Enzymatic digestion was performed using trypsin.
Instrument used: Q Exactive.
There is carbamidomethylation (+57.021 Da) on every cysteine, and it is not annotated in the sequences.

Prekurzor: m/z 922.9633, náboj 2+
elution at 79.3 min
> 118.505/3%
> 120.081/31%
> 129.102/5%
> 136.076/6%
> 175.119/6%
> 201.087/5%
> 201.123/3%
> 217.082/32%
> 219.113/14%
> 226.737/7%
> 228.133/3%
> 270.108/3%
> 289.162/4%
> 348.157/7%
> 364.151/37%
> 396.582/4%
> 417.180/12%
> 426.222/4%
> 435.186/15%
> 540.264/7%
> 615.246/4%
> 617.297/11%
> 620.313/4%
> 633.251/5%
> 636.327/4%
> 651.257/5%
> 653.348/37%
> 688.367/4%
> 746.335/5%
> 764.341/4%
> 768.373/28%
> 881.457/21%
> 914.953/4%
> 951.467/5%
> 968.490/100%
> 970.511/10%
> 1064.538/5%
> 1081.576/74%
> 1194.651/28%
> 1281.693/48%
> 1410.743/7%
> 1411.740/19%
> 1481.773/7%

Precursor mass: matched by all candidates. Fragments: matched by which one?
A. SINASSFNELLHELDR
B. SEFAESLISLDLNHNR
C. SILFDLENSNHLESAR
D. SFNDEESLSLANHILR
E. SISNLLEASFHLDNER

B, i.e. SEFAESLISLDLNHNR. Series b and y, matched ions: 2 for A, 18 for B, 2 for C, 1 for D and 2 for E.

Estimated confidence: 0.99
Peak assignments: 120.081: imm(F) | 175.119: y1 | 201.087: int. AE | 201.123: int. SL | 217.082: b2 | 219.113: int. FA | 228.133: int. LN | 289.162: y2 | 348.157: int. EFA | 364.151: b3 | 417.180: b4-H2O | 426.222: y3 | 435.186: b4 | 540.264: y4 | 633.251: b6-H2O | 636.327: y5-NH3 | 651.257: b6 | 653.348: y5 | 746.335: b7-H2O | 764.341: b7 | 768.373: y6 | 881.457: y7 | 951.467: y8-NH3 | 968.490: y8 | 1081.576: y9 | 1194.651: y10 | 1281.693: y11 | 1410.743: y12 | 1481.773: y13